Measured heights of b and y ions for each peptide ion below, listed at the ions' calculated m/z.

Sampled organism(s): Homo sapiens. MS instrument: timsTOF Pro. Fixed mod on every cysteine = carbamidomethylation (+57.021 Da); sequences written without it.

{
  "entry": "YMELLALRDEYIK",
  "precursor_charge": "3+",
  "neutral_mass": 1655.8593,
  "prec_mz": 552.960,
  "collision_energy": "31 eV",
  "MZ": [260.197, 295.111, 334.169, 423.260, 424.154, 504.280, 553.289, 560.822, 617.364, 681.885, 823.431, 936.515, 1007.552, 1120.636],
  "rel": [457, 210, 70, 624, 312, 618, 607, 640, 1000, 355, 500, 274, 280, 140],
  "annotation": ["y2", "b2", "y5^2", "y3", "b3", "y8^2", "b9^2", "y9^2", "y10^2", "y11^2", "y6", "y7", "y8", "y9"]
}

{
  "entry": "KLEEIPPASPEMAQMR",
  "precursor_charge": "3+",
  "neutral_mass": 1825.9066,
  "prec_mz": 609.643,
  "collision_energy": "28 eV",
  "MZ": [306.159, 355.708, 371.229, 404.234, 431.699, 434.218, 439.753, 475.215, 483.269, 500.271, 505.255, 559.260, 596.316, 607.786, 613.356, 636.296, 710.408, 765.338, 862.391, 878.498, 949.423, 965.530, 1020.460, 1117.513],
  "rel": [126, 200, 285, 174, 1000, 174, 234, 334, 185, 326, 402, 436, 40, 585, 660, 368, 206, 409, 419, 91, 102, 115, 208, 42],
  "annotation": ["y2", "b6^2", "b3", "b7^2", "y7^2", "y3", "b8^2", "y8^2", "b9^2", "b4", "y4", "y10^2", "b11^2", "y11^2", "b5", "y5", "b6", "y6", "y7", "b8", "y8", "b9", "y9", "y10"]
}

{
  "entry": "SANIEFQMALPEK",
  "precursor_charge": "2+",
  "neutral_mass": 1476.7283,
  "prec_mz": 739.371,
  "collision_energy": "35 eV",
  "MZ": [273.119, 276.155, 373.208, 386.203, 486.292, 515.246, 557.329, 662.314, 688.370, 790.373, 816.428, 921.413, 963.497, 992.451, 1092.539, 1105.535, 1205.623, 1319.666],
  "rel": [450, 912, 1000, 297, 461, 319, 561, 181, 819, 494, 483, 275, 544, 247, 110, 368, 264, 187],
  "annotation": ["b3", "y2", "y3", "b4", "y4", "b5", "y5", "b6", "y6", "b7", "y7", "b8", "y8", "b9", "y9", "b10", "y10", "y11"]
}

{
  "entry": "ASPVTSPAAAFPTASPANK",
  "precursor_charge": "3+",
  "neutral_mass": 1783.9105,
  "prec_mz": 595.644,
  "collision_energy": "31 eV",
  "MZ": [261.156, 355.198, 393.211, 429.246, 466.745, 587.315, 621.828, 640.330, 688.362, 711.367, 782.404, 785.415, 813.928, 853.441, 932.484, 1000.510, 1003.521],
  "rel": [667, 83, 694, 1000, 701, 278, 493, 153, 389, 625, 590, 715, 500, 333, 444, 444, 465],
  "annotation": ["y2", "b4", "y8^2", "y4", "y9^2", "y6", "y13^2", "b7", "y7", "b8", "b9", "y8", "y17^2", "b10", "y9", "b11", "y10"]
}

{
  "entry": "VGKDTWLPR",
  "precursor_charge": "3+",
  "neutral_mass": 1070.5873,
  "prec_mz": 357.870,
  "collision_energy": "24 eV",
  "MZ": [272.172, 385.256, 400.219, 449.245, 458.256, 486.767, 571.335, 672.383, 687.346, 787.410],
  "rel": [873, 636, 782, 691, 563, 573, 1000, 782, 473, 555],
  "annotation": ["y2", "y3", "b4", "b8^2", "y7^2", "y8^2", "y4", "y5", "b6", "y6"]
}

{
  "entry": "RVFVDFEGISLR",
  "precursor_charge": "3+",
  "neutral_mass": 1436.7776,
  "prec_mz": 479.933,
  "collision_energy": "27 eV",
  "MZ": [288.203, 375.235, 403.245, 411.229, 447.229, 488.319, 502.314, 545.341, 617.341, 641.346, 674.383, 764.409, 821.452, 893.452, 950.473],
  "rel": [197, 488, 247, 28, 241, 194, 177, 787, 1000, 144, 175, 346, 199, 175, 158],
  "annotation": ["y2", "y3", "b3", "y7^2", "b7^2", "y4", "b4", "y5", "b5", "y11^2", "y6", "b6", "y7", "b7", "b8"]
}

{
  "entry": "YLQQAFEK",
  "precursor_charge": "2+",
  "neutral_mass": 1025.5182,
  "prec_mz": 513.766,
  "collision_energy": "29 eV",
  "MZ": [276.155, 277.155, 405.213, 423.224, 494.261, 604.309, 622.320, 750.378, 751.377, 863.462],
  "rel": [205, 202, 275, 235, 311, 76, 275, 1000, 60, 162],
  "annotation": ["y2", "b2", "b3", "y3", "y4", "b5", "y5", "y6", "b6", "y7"]
}